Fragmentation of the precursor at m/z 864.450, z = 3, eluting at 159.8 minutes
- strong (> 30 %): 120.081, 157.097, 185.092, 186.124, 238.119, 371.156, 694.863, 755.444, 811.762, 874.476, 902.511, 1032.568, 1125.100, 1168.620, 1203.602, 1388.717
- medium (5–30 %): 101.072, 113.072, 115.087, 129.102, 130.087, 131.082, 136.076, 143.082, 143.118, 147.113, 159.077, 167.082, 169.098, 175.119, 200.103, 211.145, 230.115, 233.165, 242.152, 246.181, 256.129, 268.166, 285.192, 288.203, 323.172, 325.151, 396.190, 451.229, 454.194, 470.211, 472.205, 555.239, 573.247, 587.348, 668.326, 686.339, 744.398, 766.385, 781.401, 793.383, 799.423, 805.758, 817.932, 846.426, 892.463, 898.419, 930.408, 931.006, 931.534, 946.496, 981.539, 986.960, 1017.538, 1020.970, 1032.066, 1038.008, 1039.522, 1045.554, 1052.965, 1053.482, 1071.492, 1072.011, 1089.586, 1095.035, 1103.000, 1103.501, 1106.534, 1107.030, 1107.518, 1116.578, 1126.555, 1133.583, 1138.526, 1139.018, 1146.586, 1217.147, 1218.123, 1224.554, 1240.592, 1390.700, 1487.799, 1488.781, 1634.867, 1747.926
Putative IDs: {"ASPSADTTILFVK[+57.0215]GEDFPANNIVK": "moderate, 75%"}
Measured neutral mass: 2590.328 Da
Peaks accounted for: 120.08 [F immonium], 129.10 [y1-H2O], 130.09 [y1-NH3], 131.08 [a2], 147.11 [y1], 157.10 [int SP-CO], 159.08 [b2], 167.08 [int SP-H2O], 169.10 [int PA], 185.09 [int SP], 238.12 [b3-H2O], 246.18 [y2], 256.13 [b3], 285.19 [int VK[+57.0215]], 325.15 [b4-H2O], 371.16 [int PSAD], 396.19 [b5-H2O], 472.21 [int PSADT], 587.35 [y5], 686.34 [y12-NH3²⁺], 694.86 [b13²⁺], 744.40 [y13²⁺], 755.44 [y7], 811.76 [y22³⁺], 817.93 [y14²⁺], 874.48 [y15²⁺], 902.51 [y8], 931.01 [y16²⁺], 981.54 [y17²⁺], 1017.54 [y9], 1032.07 [y18²⁺], 1032.57 [y18²⁺ 13C], 1089.59 [y19²⁺], 1116.58 [y20-NH3²⁺], 1125.10 [y20²⁺], 1146.59 [y10], 1168.62 [y21²⁺], 1217.15 [y22²⁺], 1388.72 [b13], 1487.80 [y13], 1634.87 [y14], 1747.93 [y15]

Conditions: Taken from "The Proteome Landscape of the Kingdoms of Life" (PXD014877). Conditions of this sample: organism: Gallus gallus; fraction: high-pH fraction 7. Enzymatic digestion was performed using trypsin. For these measurements the instrument was Q Exactive and fragmentation was done by HCD.